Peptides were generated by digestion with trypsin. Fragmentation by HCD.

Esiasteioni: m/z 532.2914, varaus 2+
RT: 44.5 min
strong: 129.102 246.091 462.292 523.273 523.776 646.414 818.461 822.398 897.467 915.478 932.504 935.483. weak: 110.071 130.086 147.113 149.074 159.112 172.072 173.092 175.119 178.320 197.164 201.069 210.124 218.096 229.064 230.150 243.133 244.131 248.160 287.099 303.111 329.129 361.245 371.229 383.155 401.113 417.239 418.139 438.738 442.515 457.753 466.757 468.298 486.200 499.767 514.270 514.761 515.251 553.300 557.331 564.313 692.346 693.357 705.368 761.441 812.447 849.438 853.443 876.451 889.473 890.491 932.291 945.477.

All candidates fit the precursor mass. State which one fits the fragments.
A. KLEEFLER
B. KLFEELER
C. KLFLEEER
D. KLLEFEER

Pick A, KLEEFLER.

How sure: very strong
Peak annotations: y6 822.40; y7 935.48; p-NH3^2 523.78; y5 693.36; y1 175.12; y4 564.31; b7 889.47; b3 371.23
Apparently also in the isolation window: MNGDLATLTK, 2+, precursor 532.28. Ions: y1 147.11; b2 246.09; y2 248.16; b3 303.11; y3 361.25; b4 418.14; y4 462.29; y6 646.41; y7 761.44; y8 818.46; y9 932.50